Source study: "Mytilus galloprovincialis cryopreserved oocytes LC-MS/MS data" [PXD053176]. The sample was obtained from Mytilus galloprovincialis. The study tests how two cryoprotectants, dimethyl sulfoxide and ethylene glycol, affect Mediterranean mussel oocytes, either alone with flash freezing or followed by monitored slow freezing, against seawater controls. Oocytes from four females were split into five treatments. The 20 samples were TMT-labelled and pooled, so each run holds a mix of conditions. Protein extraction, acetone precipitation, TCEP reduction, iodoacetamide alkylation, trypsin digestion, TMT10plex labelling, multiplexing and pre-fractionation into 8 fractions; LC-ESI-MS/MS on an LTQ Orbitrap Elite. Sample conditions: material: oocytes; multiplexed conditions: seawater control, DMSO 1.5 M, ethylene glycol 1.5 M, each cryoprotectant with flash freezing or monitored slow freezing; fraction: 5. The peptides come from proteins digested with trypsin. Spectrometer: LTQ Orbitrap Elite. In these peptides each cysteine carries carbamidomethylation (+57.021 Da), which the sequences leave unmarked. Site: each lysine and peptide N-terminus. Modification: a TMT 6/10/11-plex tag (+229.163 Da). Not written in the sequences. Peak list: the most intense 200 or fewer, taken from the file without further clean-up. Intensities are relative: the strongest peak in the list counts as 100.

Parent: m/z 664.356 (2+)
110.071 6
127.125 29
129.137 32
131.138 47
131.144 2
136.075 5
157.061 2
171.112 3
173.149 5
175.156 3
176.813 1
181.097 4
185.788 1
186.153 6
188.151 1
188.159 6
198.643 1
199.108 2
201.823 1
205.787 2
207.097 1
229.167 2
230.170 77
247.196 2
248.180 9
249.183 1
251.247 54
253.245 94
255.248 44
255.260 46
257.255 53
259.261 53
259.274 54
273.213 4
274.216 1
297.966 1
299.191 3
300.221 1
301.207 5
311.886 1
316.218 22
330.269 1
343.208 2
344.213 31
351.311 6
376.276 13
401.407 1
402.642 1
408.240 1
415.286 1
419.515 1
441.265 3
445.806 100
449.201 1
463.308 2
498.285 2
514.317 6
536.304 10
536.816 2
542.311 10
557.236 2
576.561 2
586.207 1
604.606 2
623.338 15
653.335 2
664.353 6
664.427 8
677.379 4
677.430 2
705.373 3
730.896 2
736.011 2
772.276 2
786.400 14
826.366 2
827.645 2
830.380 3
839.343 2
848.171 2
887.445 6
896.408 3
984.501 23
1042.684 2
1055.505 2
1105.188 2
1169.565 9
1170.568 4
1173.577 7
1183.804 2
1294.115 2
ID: NPTYSCK
How sure: confident, 99%
Molecular formula: C52[13C]8H96N12[15N]2O17S; Calculated mass: 1326.7008 Da; Cleavages seen: 6 of 6; Protein: Cytoplasmic polyadenylation element-binding protein (MGAL_10B007703, A0A8B6EJA3); Residues: 330-336; Observed mass: 1326.697 Da
Fragment matches: 376.276 = y1, 536.304 = y2, 623.338 = y3, 786.400 = y4, 887.445 = y5, 984.501 = y6, 344.213 = b1, 441.265 = b2, 542.311 = b3, 705.373 = b4, 316.218 = a1, 514.317 = a3, 677.379 = a4, 664.353 = p²⁺, 136.075 = Imm-Y, 230.170 = tag ion, 127.125 = reporter, 129.137 = reporter, 131.138 = reporter, 131.144 = reporter